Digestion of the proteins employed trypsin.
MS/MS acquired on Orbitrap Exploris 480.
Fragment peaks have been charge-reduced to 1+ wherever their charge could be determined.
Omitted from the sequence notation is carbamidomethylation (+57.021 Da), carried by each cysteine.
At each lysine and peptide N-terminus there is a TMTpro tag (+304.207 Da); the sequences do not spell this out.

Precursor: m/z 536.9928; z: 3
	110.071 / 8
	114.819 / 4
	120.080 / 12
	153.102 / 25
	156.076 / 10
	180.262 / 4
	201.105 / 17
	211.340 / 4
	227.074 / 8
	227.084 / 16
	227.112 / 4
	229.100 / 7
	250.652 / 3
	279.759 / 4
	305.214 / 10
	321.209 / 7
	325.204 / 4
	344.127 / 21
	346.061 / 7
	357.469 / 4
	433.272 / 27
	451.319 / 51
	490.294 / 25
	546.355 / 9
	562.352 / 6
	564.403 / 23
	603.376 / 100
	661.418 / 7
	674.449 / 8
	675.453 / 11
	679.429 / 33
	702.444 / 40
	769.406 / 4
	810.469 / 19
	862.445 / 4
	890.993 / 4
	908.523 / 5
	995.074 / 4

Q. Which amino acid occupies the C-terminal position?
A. The residue is lysine (K).

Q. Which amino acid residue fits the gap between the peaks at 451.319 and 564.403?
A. The two peaks differ by 113.084; this matches leucine or isoleucine (L/I), residue mass 113.084.

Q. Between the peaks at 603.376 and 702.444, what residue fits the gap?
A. Taking the difference yields 99.068, in agreement with valine (V), residue mass 99.068.

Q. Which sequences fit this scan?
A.
- QLGVPMDIK, 99%

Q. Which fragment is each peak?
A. y1 at 451.319 | y2 at 564.403 | y3 at 679.429 | y4 at 810.469 | b1 at 433.272 | b2 at 546.355 | b3 at 603.376 | b4 at 702.444 | y3-H2O at 661.418 | a4 at 674.449 | internal PM-CO at 201.105 | internal PM at 229.100 | internal PMD at 344.127 | intact tag at 305.214

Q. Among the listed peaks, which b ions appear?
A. b1, b2, b3 and b4.

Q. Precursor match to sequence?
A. Calculation gives m/z 536.9928, hence an error of 0.0 ppm.

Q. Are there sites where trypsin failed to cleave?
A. Count: 0.